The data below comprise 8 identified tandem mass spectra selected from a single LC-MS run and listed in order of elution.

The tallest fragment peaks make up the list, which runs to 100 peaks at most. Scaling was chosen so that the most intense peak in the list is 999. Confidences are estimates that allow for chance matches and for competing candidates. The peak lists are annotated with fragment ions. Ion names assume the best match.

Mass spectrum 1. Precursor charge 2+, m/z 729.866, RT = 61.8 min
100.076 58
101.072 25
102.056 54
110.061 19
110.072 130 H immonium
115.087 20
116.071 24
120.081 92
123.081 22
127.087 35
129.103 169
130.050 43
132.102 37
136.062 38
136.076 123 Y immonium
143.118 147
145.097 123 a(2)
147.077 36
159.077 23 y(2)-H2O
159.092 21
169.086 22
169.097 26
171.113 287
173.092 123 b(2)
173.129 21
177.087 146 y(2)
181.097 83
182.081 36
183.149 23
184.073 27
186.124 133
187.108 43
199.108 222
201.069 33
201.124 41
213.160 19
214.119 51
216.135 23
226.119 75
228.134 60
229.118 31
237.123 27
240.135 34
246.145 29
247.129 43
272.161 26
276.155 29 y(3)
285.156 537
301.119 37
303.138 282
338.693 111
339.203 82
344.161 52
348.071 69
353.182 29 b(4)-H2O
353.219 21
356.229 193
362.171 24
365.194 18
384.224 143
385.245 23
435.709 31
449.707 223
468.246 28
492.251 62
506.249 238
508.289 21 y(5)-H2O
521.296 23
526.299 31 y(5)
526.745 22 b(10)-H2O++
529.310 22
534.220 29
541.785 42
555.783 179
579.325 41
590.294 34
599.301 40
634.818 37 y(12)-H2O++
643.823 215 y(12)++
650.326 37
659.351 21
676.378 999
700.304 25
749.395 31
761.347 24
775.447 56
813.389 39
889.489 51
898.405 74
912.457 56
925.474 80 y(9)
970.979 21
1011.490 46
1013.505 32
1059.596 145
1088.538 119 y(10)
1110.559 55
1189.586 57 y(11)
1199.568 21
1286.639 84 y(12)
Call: ATPTYGDLNHLVSA
Confidence in the match: 99%
Calculated mass: 1457.7151 Da
Bond coverage: 7 of 13
Observed mass: 1457.717 Da

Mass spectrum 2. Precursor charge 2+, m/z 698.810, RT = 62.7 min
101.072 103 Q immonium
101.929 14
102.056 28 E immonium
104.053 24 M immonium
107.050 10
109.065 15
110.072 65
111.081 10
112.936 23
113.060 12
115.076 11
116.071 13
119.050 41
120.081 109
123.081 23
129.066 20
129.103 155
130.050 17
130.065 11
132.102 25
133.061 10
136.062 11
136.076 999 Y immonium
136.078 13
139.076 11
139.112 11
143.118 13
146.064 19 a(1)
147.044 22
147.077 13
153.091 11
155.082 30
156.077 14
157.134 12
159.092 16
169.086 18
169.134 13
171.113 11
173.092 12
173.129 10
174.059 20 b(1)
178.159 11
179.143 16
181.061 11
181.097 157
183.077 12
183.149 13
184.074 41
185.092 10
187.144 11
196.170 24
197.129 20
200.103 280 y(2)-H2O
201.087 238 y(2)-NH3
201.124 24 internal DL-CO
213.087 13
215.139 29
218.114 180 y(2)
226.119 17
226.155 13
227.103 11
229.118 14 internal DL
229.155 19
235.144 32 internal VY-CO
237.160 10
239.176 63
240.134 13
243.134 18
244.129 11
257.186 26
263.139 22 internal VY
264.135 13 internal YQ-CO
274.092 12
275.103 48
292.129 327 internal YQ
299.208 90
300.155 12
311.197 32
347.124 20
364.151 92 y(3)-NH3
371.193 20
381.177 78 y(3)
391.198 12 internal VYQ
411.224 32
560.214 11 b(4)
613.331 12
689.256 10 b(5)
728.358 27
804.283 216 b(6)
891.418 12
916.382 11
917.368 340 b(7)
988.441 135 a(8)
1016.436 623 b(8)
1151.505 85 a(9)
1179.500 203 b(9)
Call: (+42.01)-MDDREDLVYQA
Confidence in the match: 99%
Calculated mass: 1395.5976 Da
Bond coverage: 7 of 10
Observed mass: 1395.605 Da

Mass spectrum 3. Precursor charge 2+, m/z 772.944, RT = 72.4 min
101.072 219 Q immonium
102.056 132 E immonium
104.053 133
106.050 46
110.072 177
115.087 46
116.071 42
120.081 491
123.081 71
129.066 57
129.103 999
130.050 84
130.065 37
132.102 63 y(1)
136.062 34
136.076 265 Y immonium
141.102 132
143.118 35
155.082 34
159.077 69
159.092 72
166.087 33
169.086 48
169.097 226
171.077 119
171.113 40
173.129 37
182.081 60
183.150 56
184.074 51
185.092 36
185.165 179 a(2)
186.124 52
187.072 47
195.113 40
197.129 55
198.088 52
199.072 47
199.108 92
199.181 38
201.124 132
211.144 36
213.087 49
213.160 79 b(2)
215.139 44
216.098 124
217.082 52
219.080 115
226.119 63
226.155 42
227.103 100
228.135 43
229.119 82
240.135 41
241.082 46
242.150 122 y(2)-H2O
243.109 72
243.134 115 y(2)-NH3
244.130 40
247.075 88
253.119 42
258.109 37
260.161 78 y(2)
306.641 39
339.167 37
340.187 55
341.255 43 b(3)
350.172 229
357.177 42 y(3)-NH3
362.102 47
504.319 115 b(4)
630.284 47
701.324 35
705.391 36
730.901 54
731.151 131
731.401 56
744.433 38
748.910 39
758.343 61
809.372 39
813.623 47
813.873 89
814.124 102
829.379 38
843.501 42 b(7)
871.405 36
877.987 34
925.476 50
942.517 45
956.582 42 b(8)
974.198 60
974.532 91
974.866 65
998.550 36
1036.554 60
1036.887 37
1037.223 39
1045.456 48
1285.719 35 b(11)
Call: LVKYPELLNTNQL
Confidence in the match: 90%
Calculated mass: 1543.8610 Da
Bond coverage: 7 of 12
Observed mass: 1543.873 Da

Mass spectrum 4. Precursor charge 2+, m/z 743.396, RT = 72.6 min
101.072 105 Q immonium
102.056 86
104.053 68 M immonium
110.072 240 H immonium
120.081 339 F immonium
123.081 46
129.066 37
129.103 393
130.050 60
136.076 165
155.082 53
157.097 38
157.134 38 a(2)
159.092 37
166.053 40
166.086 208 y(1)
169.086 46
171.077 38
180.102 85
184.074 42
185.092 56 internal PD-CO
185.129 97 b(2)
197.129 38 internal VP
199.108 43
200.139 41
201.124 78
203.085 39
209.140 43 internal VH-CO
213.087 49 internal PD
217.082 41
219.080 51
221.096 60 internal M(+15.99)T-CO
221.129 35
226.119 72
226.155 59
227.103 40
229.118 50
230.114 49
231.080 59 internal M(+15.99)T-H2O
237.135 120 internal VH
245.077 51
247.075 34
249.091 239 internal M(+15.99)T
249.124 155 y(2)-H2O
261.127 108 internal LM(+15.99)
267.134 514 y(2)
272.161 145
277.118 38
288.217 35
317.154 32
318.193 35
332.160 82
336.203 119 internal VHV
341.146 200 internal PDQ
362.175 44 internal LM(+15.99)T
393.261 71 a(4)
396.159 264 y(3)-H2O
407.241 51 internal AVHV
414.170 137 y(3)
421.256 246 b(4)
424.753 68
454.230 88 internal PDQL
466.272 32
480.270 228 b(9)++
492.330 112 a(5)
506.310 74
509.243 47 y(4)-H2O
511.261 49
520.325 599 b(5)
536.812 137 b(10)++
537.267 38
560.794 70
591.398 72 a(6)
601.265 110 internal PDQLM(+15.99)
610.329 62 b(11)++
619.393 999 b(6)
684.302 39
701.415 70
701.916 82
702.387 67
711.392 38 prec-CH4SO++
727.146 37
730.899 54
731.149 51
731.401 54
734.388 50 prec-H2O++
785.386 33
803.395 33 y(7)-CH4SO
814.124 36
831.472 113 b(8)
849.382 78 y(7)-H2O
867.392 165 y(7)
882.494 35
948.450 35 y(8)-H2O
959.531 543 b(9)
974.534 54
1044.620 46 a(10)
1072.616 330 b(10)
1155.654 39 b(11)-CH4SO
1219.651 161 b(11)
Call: IAVHVVPDQLM(+15.99)TF
Confidence in the match: 99%
Calculated mass: 1484.7697 Da
Bond coverage: 9 of 12
Observed mass: 1484.777 Da

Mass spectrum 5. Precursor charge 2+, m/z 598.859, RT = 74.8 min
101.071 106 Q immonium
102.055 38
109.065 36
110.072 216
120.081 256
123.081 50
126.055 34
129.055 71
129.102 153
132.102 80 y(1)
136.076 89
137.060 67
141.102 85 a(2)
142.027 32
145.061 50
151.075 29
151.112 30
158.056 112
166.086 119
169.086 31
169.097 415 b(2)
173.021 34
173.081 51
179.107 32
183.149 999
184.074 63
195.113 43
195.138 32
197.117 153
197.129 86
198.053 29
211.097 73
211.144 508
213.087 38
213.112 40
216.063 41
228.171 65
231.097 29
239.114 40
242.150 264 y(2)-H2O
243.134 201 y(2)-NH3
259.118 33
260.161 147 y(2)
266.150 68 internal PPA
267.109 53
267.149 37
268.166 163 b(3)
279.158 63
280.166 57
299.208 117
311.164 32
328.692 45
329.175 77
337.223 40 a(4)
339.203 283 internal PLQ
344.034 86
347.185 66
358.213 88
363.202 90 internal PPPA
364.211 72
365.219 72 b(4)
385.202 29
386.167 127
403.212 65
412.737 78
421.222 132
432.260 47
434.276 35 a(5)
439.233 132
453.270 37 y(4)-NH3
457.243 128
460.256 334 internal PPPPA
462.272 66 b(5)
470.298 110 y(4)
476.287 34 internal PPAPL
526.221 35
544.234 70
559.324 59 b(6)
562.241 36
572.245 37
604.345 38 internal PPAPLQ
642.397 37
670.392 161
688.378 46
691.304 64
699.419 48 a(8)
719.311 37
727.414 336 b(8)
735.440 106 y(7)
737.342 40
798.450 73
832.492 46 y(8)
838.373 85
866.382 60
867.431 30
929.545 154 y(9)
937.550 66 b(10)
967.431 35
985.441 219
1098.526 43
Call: PAVPPPPAPLQI
Confidence in the match: 99%
Calculated mass: 1195.6965 Da
Bond coverage: 8 of 11
Observed mass: 1195.703 Da

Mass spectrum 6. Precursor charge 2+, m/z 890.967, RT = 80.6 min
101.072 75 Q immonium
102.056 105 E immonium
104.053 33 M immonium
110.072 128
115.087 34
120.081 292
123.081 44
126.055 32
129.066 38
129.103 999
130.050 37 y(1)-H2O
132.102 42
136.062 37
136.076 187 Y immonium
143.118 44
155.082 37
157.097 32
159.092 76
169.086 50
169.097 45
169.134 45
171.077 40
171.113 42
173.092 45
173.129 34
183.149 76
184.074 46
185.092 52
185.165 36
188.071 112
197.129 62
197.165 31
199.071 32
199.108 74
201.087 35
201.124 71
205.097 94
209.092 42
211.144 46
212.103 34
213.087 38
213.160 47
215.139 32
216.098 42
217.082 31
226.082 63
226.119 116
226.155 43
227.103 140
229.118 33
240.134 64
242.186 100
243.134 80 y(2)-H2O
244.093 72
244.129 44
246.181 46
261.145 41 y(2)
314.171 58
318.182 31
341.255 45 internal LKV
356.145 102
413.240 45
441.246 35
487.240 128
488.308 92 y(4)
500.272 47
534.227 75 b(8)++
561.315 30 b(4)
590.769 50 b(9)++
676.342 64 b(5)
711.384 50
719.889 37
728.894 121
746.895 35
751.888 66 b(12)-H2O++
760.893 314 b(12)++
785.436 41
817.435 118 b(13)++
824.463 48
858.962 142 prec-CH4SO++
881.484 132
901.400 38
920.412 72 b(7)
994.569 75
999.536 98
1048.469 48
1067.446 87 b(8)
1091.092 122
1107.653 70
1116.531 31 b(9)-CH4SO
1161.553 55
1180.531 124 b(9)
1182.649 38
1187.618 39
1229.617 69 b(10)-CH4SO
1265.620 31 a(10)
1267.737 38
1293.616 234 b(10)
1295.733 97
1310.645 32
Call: RQYLDEDM(+15.99)LLKVLE
Confidence in the match: 99%
Calculated mass: 1779.9077 Da
Bond coverage: 8 of 13
Observed mass: 1779.919 Da
Further peaks fit a co-eluting peptide: LRPTLNELGISTPEEL (2+, m/z 891.49): y(1) 132.102, y(4) 487.240, b(7) 824.463, b(9) 994.569, b(10) 1107.653, b(12) 1295.733

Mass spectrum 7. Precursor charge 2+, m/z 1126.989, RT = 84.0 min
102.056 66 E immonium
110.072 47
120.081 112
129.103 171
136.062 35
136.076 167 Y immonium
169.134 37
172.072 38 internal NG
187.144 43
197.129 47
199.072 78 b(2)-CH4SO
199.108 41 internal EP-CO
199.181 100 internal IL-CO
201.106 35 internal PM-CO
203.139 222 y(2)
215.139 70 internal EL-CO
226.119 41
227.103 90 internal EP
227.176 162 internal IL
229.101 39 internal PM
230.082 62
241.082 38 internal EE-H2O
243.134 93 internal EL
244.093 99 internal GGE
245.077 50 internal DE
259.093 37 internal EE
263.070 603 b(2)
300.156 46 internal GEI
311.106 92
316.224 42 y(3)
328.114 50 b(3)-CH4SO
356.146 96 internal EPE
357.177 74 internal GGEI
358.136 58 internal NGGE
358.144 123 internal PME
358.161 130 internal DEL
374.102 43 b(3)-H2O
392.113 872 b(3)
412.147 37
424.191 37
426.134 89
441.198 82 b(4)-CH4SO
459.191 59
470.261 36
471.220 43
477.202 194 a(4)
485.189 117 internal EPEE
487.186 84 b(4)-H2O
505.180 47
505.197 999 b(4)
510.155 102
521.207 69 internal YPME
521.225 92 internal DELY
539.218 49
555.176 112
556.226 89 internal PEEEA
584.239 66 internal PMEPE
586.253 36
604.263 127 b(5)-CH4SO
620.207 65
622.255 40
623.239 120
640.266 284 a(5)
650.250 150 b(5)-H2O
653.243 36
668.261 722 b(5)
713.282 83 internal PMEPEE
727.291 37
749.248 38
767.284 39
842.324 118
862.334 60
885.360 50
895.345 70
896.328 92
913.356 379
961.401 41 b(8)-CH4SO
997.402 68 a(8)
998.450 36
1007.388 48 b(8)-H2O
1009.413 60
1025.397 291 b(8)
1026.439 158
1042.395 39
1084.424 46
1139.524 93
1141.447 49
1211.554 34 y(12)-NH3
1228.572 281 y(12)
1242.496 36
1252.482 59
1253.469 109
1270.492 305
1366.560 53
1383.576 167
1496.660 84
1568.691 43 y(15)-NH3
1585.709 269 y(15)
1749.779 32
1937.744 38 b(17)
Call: M(+15.99)DELYPMEPEEEANGGEILA
Confidence in the match: 90%
Calculated mass: 2251.9501 Da
Bond coverage: 7 of 19
Observed mass: 2251.963 Da

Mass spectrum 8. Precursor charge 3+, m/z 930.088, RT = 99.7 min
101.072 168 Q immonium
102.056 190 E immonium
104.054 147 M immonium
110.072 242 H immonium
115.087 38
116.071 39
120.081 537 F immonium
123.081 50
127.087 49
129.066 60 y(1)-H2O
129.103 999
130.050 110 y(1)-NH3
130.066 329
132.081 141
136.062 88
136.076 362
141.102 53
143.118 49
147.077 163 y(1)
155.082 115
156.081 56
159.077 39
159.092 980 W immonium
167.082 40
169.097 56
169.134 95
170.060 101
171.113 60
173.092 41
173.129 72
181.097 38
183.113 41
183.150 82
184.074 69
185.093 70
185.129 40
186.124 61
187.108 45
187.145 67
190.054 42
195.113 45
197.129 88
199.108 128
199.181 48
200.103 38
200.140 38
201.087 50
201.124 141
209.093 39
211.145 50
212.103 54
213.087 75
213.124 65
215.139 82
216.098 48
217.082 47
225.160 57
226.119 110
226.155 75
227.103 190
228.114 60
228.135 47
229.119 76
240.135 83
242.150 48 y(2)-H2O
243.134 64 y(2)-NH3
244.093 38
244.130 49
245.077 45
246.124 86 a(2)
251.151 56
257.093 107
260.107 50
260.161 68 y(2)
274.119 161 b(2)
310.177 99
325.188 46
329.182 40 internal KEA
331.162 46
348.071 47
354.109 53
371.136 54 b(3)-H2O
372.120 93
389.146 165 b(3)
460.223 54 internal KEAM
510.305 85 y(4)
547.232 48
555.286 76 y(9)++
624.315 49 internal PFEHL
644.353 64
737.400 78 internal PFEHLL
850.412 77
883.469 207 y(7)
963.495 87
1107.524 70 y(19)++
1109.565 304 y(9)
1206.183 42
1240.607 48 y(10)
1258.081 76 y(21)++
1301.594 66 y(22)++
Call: WSDWSDSDQIKEAMPEPFEHLLQ
Confidence in the match: 90%
Calculated mass: 2787.2486 Da
Bond coverage: 10 of 22
Observed mass: 2787.242 Da

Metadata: The sample was obtained from Mus musculus. Experimental condition: material: brain; strain: C57BL/KS; genotype: Lepr db/+; health: lean control; time: age 15 weeks. Enzyme: none (no digestion step). Note that fragmentation was by HCD.